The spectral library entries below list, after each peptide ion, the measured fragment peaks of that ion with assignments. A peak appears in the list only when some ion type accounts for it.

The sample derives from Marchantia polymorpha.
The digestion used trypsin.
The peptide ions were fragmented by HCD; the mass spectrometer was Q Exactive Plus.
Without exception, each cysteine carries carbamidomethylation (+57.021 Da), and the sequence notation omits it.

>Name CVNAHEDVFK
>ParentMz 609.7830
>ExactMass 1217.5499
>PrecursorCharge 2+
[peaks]
110.071:31 = imm(H)
120.081:33 = imm(F)
129.102:62 = y1-H2O
130.086:28 = y1-NH3
133.043:22 = a1
147.112:52 = y1
232.111:100 = a2
260.106:30 = b2
294.182:30 = y2
374.148:14 = b3
393.247:11 = y3
445.185:10 = b4
480.233:13 = y8(2+)
600.783:11 = p-H2O(2+)
774.374:22 = y6
826.314:23 = b7
845.408:11 = y7
925.378:21 = b8
959.453:38 = y8
1072.449:8 = b9
Estimated confidence: 99%

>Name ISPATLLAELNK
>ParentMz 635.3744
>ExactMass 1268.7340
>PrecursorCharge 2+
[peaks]
102.055:18 = imm(E)
129.102:39 = y1-H2O
130.085:13 = y1-NH3
141.102:36 = int(PA-CO)
147.112:26 = y1
157.133:10 = int(LA-CO)
169.097:53 = int(PA)
173.128:49 = a2
185.092:11 = int(SP)
185.128:10 = int(LA)
201.123:41 = b2
215.139:18 = int(TL)
243.133:10 = int(EL)
252.133:13 = int(PAT-H2O)
261.156:19 = y2
270.144:43 = int(PAT)
374.239:14 = y3
383.229:15 = int(PATL)
503.282:16 = y4
526.311:64 = y10-H2O(2+)
535.315:100 = y10(2+)
574.316:55 = y5
687.404:51 = y6
800.489:31 = y7
901.533:67 = y8
972.567:48 = y9
1069.636:41 = y10
1156.650:10 = y11
Estimated confidence: 99%

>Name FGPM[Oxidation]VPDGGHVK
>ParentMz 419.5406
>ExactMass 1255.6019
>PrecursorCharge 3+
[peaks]
110.071:28 = imm(H)
120.081:100 = imm(F)
129.102:24 = y1-H2O
130.086:14 = y1-NH3
147.113:19 = y1
213.087:12 = int(PD)
245.095:24 = int(PM[Oxidation])
249.145:12 = y5(2+)
252.109:16 = int(GGH)
302.149:14 = b3
355.184:30 = y7(2+)
367.135:14 = int(DGGH)
449.185:37 = b4
464.188:15 = int(PDGGH)
497.283:33 = y5
520.257:19 = a5
548.253:16 = b5
563.254:11 = int(PDGGHV)
612.310:38 = y6
691.350:11 = y7-H2O
709.362:42 = y7
Estimated confidence: 99%

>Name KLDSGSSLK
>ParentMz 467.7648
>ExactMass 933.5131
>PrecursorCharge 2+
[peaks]
101.108:4 = a1
129.102:100 = y1-H2O
130.086:13 = y1-NH3
147.113:26 = y1
225.160:4 = b2-NH3
242.187:4 = b2
260.198:6 = y2
347.229:4 = y3
458.757:3 = p-H2O(2+)
459.253:21 = p-NH3(2+)
578.315:15 = y6
693.341:38 = y7
788.416:6 = b8
806.425:38 = y8
Estimated confidence: 99%

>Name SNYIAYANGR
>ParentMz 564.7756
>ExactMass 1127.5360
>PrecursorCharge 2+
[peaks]
136.076:33 = imm(Y)
172.071:25 = int(NG)
175.119:11 = y1
185.056:7 = b2-NH3
186.087:9 = int(AN)
202.082:80 = b2
249.159:13 = int(YI-CO)
277.153:4 = int(YI)
346.180:7 = y3
348.117:5 = b3-NH3
365.145:40 = b3
417.220:16 = y4
478.230:4 = b4
580.282:35 = y5
651.319:100 = y6
764.403:46 = y7
927.466:19 = y8
Estimated confidence: 99%